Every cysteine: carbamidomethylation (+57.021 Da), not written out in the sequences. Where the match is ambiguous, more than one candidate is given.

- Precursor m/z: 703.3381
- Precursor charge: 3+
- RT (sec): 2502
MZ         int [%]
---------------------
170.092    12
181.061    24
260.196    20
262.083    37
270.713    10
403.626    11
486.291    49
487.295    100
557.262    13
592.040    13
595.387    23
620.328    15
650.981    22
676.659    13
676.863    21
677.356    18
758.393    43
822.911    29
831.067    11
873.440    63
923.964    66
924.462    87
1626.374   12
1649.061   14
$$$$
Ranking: {"NM(+15.99)TTEYLDEERDLPLPR": 0.90}
PTMs: oxidation on M2
Precursor error: +1.6 ppm
Intensity explained: 53%
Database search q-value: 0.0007
Matched peaks: y15(2+) isotope (924.462) | y15(2+) (923.964) | y14(2+) (873.440) | y12(2+) (758.393) | b2 (262.083) | y13(2+) (822.911) | y5 (595.387) | y11(2+) (676.863) | y10(2+) (620.328)

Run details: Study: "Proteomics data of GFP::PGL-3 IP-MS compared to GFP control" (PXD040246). In terms of species, the sample is from Caenorhabditis elegans. Experimental condition: material: embryos; treatment: heat stress (26 °C); extract: GFP-Trap immunoprecipitation. Digestion enzyme: trypsin. Tandem mass spectra were obtained on Orbitrap Exploris 480 by means of HCD fragmentation.